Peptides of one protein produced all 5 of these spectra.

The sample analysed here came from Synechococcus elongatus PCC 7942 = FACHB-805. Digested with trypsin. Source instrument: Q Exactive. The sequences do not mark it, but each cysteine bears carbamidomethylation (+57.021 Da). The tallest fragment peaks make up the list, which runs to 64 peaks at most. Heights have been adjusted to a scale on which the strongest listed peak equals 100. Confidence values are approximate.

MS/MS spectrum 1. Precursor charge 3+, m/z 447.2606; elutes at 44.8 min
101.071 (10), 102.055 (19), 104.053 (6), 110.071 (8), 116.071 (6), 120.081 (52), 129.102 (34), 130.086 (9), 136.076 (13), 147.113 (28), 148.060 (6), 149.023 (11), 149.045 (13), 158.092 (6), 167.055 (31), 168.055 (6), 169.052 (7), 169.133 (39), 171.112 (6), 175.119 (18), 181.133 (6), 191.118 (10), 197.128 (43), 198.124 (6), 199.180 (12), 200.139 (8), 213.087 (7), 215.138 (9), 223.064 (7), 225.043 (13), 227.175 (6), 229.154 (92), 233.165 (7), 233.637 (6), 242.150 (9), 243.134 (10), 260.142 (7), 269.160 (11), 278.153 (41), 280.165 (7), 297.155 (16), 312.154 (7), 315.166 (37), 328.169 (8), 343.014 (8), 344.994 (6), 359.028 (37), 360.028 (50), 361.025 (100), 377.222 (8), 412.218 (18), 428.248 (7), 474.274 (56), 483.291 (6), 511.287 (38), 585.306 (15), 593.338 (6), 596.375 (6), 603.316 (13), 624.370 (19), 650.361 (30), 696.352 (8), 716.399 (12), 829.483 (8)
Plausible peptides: {"KADPVLLEPVMK": 0.99}
Labelled peaks: 147.113 is y1, 278.153 is y2, 377.222 is y3, 474.274 is y4, 603.316 is y5, 716.399 is y6, 829.483 is y7, 200.139 is b2, 315.166 is b3, 412.218 is b4, 511.287 is b5, 624.370 is b6, 129.102 is y1-H2O, 130.086 is y1-NH3, 260.142 is y2-H2O, 585.306 is y5-H2O, 297.155 is b3-H2O, 483.291 is a5, 596.375 is a6, 312.154 is int DPV, 328.169 is int PVM, 102.055 is imm. E, 104.053 is imm. M

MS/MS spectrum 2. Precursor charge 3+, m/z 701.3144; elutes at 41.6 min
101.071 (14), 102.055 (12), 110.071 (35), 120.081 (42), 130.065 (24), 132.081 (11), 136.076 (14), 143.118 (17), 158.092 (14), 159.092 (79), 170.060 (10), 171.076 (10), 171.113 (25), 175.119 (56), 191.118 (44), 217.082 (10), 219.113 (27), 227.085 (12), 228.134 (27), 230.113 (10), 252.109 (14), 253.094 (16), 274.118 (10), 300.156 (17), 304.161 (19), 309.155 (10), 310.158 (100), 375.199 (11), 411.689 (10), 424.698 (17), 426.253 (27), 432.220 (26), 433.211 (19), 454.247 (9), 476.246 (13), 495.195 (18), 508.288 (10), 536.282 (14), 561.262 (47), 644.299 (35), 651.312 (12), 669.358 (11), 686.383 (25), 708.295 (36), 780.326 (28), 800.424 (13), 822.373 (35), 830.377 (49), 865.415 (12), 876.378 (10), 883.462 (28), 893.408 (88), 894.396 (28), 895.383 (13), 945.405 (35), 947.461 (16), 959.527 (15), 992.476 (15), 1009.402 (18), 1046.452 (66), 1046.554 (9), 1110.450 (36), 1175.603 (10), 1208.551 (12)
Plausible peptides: {"IGEVHDGNAVTDWM[Oxidation]EQER": 0.99}
Labelled peaks: 175.119 is y1, 304.161 is y2, 432.220 is y3, 561.262 is y4, 708.295 is y5, 1009.402 is y7, 1110.450 is y8, 171.113 is b2, 300.156 is b3, 536.282 is b5, 651.312 is b6, 822.373 is b8, 411.689 is b8 2+, 893.408 is b9, 992.476 is b10, 1208.551 is b12, 158.092 is y1-NH3, 644.299 is y5-CH4SO, 830.377 is y6-CH4SO, 945.405 is y7-CH4SO, 1046.452 is y8-CH4SO, 876.378 is b9-NH3, 143.118 is a2, 865.415 is a9, 217.082 is int TD, 253.094 is int HD, 101.071 is imm. Q, 102.055 is imm. E, 110.071 is imm. H, 159.092 is imm. W
Probable second peptide in the scan: VQESPTGPVGYIR, charge 2, m/z 701.87; its peaks: 228.134 is b2, 508.288 is y4, 959.527 is y9, 1046.554 is y10, 1175.603 is y11

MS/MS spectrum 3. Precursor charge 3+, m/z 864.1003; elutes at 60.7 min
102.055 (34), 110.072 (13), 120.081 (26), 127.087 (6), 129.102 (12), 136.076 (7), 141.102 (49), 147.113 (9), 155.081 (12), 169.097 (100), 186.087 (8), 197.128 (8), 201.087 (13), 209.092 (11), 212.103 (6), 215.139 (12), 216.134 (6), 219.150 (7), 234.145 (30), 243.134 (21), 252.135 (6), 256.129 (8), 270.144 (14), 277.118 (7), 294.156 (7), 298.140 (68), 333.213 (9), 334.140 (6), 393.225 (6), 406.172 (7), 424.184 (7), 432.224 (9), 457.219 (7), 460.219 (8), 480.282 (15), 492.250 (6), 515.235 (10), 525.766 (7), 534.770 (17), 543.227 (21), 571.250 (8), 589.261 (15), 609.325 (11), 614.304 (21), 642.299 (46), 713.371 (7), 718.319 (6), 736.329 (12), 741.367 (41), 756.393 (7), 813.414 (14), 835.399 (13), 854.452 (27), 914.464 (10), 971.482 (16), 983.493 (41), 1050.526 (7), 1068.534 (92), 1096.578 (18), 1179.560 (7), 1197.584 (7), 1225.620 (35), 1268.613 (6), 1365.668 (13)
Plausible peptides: {"GQYGHVVIELEPAEPGTGFEFVSK": 0.99}
Labelled peaks: 147.113 is y1, 234.145 is y2, 333.213 is y3, 480.282 is y4, 609.325 is y5, 756.393 is y6, 813.414 is y7, 914.464 is y8, 971.482 is y9, 1068.534 is y10, 534.770 is y10 2+, 1197.584 is y11, 1268.613 is y12, 1365.668 is y13, 186.087 is b2, 406.172 is b4, 543.227 is b5, 642.299 is b6, 741.367 is b7, 854.452 is b8, 983.493 is b9, 492.250 is b9 2+, 1096.578 is b10, 1225.620 is b11, 129.102 is y1-H2O, 216.134 is y2-H2O, 1050.526 is y10-H2O, 525.766 is y10-H2O 2+, 1179.560 is y11-H2O, 515.235 is a5, 614.304 is a6, 713.371 is a7, 127.087 is int PG-CO, 141.102 is int PA-CO, 155.081 is int PG, 169.097 is int PA, 201.087 is int AE, 215.139 is int IE-CO, 243.134 is int IE, 256.129 is int PGT, 277.118 is int FE, 294.156 is int GHV, 298.140 is int EPA, 334.140 is int GFE, 393.225 is int GHVV, 424.184 is int FEF, 457.219 is int YGHV, 460.219 is int PGTGF, 589.261 is int PGTGFE, 102.055 is imm. E, 110.072 is imm. H, 120.081 is imm. F, 136.076 is imm. Y

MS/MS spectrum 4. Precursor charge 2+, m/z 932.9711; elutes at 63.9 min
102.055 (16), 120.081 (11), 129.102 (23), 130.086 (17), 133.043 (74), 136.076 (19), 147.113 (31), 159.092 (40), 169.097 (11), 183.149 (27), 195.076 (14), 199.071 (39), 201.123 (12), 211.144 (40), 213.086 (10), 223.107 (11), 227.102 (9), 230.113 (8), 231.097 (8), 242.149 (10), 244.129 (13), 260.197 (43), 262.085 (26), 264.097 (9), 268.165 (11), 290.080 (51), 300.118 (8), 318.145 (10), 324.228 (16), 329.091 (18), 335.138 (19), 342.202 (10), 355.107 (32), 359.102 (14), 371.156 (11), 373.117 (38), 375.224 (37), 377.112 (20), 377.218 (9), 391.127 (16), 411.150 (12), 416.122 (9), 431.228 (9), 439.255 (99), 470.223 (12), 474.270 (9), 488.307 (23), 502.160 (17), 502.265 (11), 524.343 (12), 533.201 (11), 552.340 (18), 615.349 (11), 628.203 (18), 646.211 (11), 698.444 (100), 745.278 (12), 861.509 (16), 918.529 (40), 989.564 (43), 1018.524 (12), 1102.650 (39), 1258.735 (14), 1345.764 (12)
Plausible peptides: {"ETCESGVLAGYPLIDIK": 0.99}
Labelled peaks: 147.113 is y1, 260.197 is y2, 375.224 is y3, 488.307 is y4, 698.444 is y6, 861.509 is y7, 918.529 is y8, 989.564 is y9, 1102.650 is y10, 1258.735 is y12, 1345.764 is y13, 231.097 is b2, 391.127 is b3, 129.102 is y1-H2O, 130.086 is y1-NH3, 213.086 is b2-H2O, 373.117 is b3-H2O, 502.160 is b4-H2O, 646.211 is b6-H2O, 745.278 is b7-H2O, 102.055 is a1, 242.149 is int LAG, 244.129 is int SGV, 318.145 is int GYP, 324.228 is int PLI, 342.202 is int LID, 359.102 is int CES-H2O, 377.112 is int CES, 431.228 is int GYPL, 439.255 is int PLID, 552.340 is int PLIDI, 133.043 is imm. C(cam), 136.076 is imm. Y

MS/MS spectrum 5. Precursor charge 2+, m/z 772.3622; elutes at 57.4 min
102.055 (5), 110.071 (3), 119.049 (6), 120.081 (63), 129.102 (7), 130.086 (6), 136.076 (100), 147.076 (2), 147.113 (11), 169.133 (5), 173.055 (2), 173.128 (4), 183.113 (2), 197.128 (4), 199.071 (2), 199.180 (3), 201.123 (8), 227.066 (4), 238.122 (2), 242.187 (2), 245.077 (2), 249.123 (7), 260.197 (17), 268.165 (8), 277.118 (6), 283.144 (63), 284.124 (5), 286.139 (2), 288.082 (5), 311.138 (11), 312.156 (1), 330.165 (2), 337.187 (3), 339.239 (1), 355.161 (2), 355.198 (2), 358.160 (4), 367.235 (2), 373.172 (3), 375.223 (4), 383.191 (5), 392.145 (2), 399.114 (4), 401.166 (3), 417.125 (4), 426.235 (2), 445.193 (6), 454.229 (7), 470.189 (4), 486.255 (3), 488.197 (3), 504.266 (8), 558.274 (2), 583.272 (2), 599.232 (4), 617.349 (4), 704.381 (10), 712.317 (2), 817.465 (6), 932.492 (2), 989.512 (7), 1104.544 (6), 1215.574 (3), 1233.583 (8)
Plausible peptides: {"YFEDGDLSIEDIK": 0.99}
Labelled peaks: 147.113 is y1, 260.197 is y2, 375.223 is y3, 504.266 is y4, 617.349 is y5, 704.381 is y6, 817.465 is y7, 932.492 is y8, 989.512 is y9, 1104.544 is y10, 1233.583 is y11, 311.138 is b2, 129.102 is y1-H2O, 130.086 is y1-NH3, 242.187 is y2-H2O, 486.255 is y4-H2O, 1215.574 is y11-H2O, 283.144 is a2, 173.055 is int DG, 173.128 is int LS-CO, 183.113 is int LS-H2O, 201.123 is int LS, 227.066 is int ED-H2O, 245.077 is int ED, 249.123 is int FE-CO, 277.118 is int FE, 286.139 is int GDL, 288.082 is int DGD, 312.156 is int SIE-H2O, 330.165 is int SIE, 358.160 is int IED, 373.172 is int GDLS, 392.145 is int FED, 401.166 is int DGDL, 417.125 is int EDGD, 445.193 is int SIED, 102.055 is imm. E, 120.081 is imm. F, 136.076 is imm. Y

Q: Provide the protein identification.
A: Elongation factor G (fusA, Q31PV4).

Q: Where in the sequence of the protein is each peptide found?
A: IGEVHDGNAVTDWMEQER (40-57), YFEDGDLSIEDIK (229-241), GQYGHVVIELEPAEPGTGFEFVSK (504-527), ETCESGVLAGYPLIDIK (547-563), KADPVLLEPVMK (595-606).

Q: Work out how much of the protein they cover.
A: The protein has 694 residues and they cover 84 of them (12%).